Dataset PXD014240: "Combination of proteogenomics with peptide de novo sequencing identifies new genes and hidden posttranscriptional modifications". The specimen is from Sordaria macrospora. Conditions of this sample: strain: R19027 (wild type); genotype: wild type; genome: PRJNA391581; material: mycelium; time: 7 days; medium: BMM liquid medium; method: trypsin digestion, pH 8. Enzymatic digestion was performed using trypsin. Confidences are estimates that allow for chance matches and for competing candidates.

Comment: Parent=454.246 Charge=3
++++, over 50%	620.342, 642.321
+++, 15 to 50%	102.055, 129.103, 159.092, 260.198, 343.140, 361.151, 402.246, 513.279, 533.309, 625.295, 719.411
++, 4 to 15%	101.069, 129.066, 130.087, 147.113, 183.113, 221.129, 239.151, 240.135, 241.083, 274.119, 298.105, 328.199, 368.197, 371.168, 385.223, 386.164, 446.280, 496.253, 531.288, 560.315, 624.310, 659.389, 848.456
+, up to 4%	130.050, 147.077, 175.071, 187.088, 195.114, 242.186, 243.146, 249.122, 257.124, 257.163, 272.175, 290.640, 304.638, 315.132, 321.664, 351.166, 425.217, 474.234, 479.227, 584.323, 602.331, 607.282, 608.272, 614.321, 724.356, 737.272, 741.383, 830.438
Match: KQAGQEVSSWLK [99%]
PTMs: none
Theoretical neutral mass: 1359.7147 Da
Intensity explained: 81%
Identified fragments:
- 102.055: immonium E
- 129.066: internal-AG
- 129.103: y1-H2O+
- 130.087: y1-NH3+
- 147.077: internal-SS-CO
- 147.113: y1+
- 159.092: immonium W
- 175.071: internal-SS
- 239.151: b2-H2O+
- 240.135: b2-NH3+
- 242.186: y2-H2O+
- 257.124: internal-QAG
- 257.163: b2+
- 260.198: y2+
- 274.119: internal-SW
- 315.132: internal-GQE
- 321.664: b6++
- 328.199: b3+
- 343.140: internal-SSW-H2O
- 361.151: internal-SSW
- 368.197: b4-NH3+
- 385.223: b4+
- 446.280: y3+
- 474.234: internal-SSWL
- 496.253: b5-NH3+
- 513.279: b5+
- 533.309: y4+
- 602.331: y5-H2O+
- 620.342: y5+
- 624.310: b6-H2O+
- 625.295: b6-NH3+
- 642.321: b6+
- 719.411: y6+
- 830.438: y7-H2O+
- 848.456: y7+